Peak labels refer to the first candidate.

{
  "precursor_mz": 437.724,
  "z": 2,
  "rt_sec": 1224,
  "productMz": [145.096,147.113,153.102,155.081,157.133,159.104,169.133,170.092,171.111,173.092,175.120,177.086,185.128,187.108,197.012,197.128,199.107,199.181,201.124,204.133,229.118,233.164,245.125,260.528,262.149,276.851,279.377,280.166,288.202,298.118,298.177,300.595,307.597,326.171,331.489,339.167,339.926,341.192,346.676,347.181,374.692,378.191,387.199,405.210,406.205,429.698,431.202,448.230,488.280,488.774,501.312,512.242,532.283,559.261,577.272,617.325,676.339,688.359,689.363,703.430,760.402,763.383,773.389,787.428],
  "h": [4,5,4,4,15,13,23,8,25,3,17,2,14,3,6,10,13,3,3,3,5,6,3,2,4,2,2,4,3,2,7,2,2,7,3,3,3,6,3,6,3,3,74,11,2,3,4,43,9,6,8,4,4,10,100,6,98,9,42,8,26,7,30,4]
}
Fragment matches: 175.120 [y1]; 262.149 [y2]; 448.230 [y3]; 577.272 [y4]; 676.339 [y5]; 773.389 [y6]; 387.199 [y6++]; 199.107 [b2]; 298.177 [b3]; 245.125 [y2-NH3]; 431.202 [y3-NH3]; 559.261 [y4-H2O]; 378.191 [y6-H2O++]; 280.166 [b3-H2O]; 171.111 [a2]; 169.133 [int(PV-CO)]; 197.128 [int(PV)]; 201.124 [int(VE-CO)]; 229.118 [int(VE)]; 326.171 [int(PVE)]
Leading candidate: TPVEWSR
Assignment confidence: high
PTMs: none
Share of listed intensity explained: 63%
Bond coverage: 6 of 6
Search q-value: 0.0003
Neutral mass: 873.433 Da
Order taken from the database: none

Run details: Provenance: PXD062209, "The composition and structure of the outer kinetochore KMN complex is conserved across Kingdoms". Sample origin: Arabidopsis thaliana. Sample details: material: cell suspension culture; extract: GSrhino affinity purification, on-bead digest. Proteolysis: trypsin. Data acquired on Q Exactive.